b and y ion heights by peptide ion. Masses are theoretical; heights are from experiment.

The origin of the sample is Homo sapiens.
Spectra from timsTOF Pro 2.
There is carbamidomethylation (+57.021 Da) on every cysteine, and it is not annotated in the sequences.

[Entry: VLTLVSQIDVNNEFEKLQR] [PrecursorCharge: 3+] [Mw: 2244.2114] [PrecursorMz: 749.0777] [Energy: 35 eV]
# mz;int;Ion
213.160;60;b2
303.178;10;y2
314.207;80;b3
416.262;71;y3
427.292;59;b4
475.259;63;y7 2+
526.360;32;b5
532.280;75;y8 2+
544.357;56;y4
589.302;69;y9 2+
613.392;60;b6
638.836;39;y10 2+
673.399;22;y5
696.349;72;y11 2+
741.451;74;b7
752.891;22;y12 2+
816.921;60;y13 2+
820.468;26;y6
854.535;23;b8
860.437;65;y14 2+
909.971;100;y15 2+
915.486;28;b16 2+
949.510;39;y7
966.513;40;y16 2+
969.562;37;b9
1017.037;64;y17 2+
1063.553;27;y8
1073.579;11;y18 2+
1177.596;36;y9
1182.673;10;b11
1276.664;28;y10
1391.691;42;y11

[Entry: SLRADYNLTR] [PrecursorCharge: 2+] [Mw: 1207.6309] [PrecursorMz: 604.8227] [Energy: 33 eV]
# mz;int;Ion
357.224;72;b3
543.289;37;b5
666.357;75;y5
706.352;36;b6
781.384;16;y6
820.395;37;b7
852.421;100;y7
933.479;72;b8
1034.526;15;b9

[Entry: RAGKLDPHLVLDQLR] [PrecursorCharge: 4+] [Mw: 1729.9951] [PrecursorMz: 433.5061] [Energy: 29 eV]
# mz;int;Ion
321.190;21;b6 2+
369.716;66;b7 2+
413.262;18;b4
416.262;85;y3
438.246;100;b8 2+
526.346;77;b5
531.289;18;y4
641.373;56;b6
644.373;98;y5
738.426;85;b7
743.441;60;y6
856.525;85;y7

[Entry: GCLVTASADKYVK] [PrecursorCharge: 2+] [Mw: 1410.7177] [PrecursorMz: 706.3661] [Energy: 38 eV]
# mz;int;Ion
218.059;69;b2
331.143;100;b3
409.245;32;y3
430.212;39;b4
531.260;13;b5
537.340;30;y4
602.297;78;b6
652.366;28;y5
723.404;83;y6
810.436;64;y7
881.473;85;y8
982.520;77;y9
1003.488;40;b10
1081.589;55;y10
1194.673;40;y11
1265.620;11;b12

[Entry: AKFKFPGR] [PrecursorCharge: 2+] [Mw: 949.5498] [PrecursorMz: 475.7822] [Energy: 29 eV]
# mz;int;Ion
329.193;100;y3
347.208;10;b3
475.303;23;b4
476.262;30;y4
604.357;92;y5
622.371;10;b5
751.425;54;y6
879.520;22;y7

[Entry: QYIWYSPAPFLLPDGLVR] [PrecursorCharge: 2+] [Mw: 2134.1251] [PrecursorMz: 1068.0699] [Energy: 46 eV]
# mz;int;Ion
292.129;80;b2
405.213;61;b3
559.320;59;y5
591.293;100;b4
656.373;85;y6
754.356;88;b5
841.388;24;b6
1009.478;24;b8
1126.662;27;y10
1253.599;66;b10
1294.752;24;y12
1381.784;27;y13
1544.847;85;y14

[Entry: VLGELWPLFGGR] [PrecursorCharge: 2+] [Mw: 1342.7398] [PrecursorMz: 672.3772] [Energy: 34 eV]
# mz;int;Ion
175.119;52;y1
270.181;20;b3
289.162;9;y3
399.224;48;b4
436.230;36;y4
512.308;29;b5
549.314;19;y5
646.367;100;y6
698.387;17;b6
795.440;39;b7
832.446;45;y7
945.531;45;y8
1074.573;18;y9
1131.595;43;y10

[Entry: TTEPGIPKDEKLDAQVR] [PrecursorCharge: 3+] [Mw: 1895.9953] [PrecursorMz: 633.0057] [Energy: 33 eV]
# mz;int;Ion
351.201;30;y6 2+
415.248;32;y7 2+
473.283;10;y4
588.310;36;y5
599.304;19;b6
649.857;100;y11 2+
701.394;20;y6
706.399;20;y12 2+
734.910;17;y13 2+
783.436;37;y14 2+
829.489;34;y7
958.532;31;y8
1073.559;24;y9
1201.654;20;y10
1298.706;26;y11